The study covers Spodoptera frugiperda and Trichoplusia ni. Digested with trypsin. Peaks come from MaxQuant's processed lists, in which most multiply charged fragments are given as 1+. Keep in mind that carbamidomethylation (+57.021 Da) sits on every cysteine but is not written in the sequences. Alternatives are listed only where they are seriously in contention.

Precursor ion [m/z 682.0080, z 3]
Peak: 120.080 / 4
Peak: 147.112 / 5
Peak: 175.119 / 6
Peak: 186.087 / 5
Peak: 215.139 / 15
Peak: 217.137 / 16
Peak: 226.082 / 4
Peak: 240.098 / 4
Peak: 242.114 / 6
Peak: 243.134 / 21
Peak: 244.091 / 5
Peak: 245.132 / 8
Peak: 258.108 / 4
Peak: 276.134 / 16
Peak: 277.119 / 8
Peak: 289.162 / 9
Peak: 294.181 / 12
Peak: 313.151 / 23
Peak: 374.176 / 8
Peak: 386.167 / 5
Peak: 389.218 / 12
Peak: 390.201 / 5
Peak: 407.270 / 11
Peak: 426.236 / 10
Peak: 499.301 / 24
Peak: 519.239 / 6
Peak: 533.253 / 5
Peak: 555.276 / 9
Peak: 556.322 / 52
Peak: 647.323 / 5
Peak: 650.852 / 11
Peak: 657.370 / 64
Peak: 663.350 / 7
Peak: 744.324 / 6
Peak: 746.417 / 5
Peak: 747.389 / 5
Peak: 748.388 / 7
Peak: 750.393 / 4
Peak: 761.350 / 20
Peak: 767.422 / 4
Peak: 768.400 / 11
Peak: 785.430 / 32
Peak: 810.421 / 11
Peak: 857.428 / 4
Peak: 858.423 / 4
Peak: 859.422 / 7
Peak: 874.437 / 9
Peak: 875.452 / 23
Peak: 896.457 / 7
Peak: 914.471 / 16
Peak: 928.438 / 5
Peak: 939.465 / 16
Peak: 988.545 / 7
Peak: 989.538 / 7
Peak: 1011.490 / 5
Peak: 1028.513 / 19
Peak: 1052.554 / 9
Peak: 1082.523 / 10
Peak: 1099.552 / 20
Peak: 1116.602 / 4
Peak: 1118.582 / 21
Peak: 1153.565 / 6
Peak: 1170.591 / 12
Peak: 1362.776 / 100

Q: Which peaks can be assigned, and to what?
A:
mz,ion
657.370,y6
556.322,y5
785.430,y7
499.301,y4
243.134,b2
761.350,b6
1099.552,y10
1028.513,y9
914.471,y8
215.139,a2
1170.591,y11
768.400,y7-17
1082.523,y10-17
289.162,y2
874.437,b7
277.119,int(EF)
896.457,y8-18
1153.565,y11-17
175.119,y1
744.324,b6-17
244.091,int(NE)
1011.490,y9-17
186.087,int(AN)
386.167,int(AANE)
390.201,b3
928.438,b8-17
258.108,int(EQ)
120.080,immonium F
767.422,y7-18
240.098,int(EQ-18)
226.082,int(NE-18)

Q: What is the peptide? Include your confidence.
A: IEFEQNLAANEQTGPINR
Probability: 0.99

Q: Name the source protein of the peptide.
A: E3 ubiquitin-protein ligase BRE1 (SFRICE_007043, A0A2H1WUB1, Spodoptera frugiperda), residues 989 to 1006 (not unique: other genes encoding it, 2).

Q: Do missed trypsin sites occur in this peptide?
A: None.

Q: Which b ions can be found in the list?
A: b2, b3, b6 and b7.